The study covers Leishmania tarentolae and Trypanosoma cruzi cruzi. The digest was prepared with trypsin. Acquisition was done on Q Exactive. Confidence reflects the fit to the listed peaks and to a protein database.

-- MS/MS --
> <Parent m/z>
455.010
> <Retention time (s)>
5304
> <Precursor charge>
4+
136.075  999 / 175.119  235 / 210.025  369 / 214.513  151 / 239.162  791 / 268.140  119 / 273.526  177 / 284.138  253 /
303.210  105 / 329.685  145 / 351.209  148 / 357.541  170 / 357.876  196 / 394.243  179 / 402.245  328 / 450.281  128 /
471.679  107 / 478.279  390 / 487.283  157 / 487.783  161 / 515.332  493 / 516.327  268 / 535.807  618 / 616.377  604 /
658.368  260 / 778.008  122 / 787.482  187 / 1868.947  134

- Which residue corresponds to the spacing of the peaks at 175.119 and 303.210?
  The observed gap, 128.091, agrees with the residue mass of lysine (K), 128.095.

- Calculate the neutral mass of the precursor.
  It comes to 1816.011 Da, via (m/z − 1.00728) × 4.

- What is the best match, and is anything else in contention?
  (-17.03)-QRPLPTAPWLQDKKR (near certain)

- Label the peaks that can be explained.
  175.119: y1
303.210: y2
787.482: y6
394.243: y6++
487.283: y7++
535.807: y8++
357.541: y8+++
268.140: b2
478.279: b4
658.368: b6-H2O
329.685: b6-H2O++
450.281: a4
357.876: y8+++ isotope
487.783: y7++ isotope